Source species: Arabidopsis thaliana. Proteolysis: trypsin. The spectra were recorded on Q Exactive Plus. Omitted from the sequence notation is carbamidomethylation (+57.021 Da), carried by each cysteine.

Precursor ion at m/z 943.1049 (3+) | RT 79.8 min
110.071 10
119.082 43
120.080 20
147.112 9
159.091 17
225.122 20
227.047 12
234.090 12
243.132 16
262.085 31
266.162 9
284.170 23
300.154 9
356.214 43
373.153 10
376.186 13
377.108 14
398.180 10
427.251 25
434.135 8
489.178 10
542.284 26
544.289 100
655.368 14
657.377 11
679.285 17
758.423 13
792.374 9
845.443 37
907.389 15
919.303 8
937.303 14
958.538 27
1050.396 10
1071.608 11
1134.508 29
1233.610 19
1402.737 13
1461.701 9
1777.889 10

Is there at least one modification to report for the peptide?
No, none.

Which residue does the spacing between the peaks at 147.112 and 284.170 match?
The gap equals 137.058 and corresponds to histidine (H), which has a residue mass of 137.059.

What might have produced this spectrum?
TCDGMDAWIFDIDDTLLSTIPYHK (high, 99%)

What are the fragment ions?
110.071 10 imm H
119.082 43 ?
120.080 20 imm F
147.112 9 y1
159.091 17 imm W
225.122 20 ?
227.047 12 ?
234.090 12 a2
243.132 16 ?
262.085 31 b2
266.162 9 y2-H2O
284.170 23 y2
300.154 9 ?
356.214 43 ?
373.153 10 ?
376.186 13 int IFD
377.108 14 b3
398.180 10 int PYH
427.251 25 ?
434.135 8 b4
489.178 10 ?
542.284 26 ?
544.289 100 y4
655.368 14 ?
657.377 11 y5
679.285 17 ?
758.423 13 y6
792.374 9 ?
845.443 37 y7
907.389 15 ?
919.303 8 b8-H2O
937.303 14 b8
958.538 27 y8
1050.396 10 b9
1071.608 11 y9
1134.508 29 ?
1233.610 19 ?
1402.737 13 y12
1461.701 9 ?
1777.889 10 y15

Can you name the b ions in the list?
b2, b3, b4, b8 and b9.

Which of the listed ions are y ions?
y1, y2, y4, y5, y6, y7, y8, y9, y12 and y15.

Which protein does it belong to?
Cellulose synthase (AT9943_LOCUS21233, A0A7G2FHE6), residues 115 to 138; it is shared, with other genes numbering 2.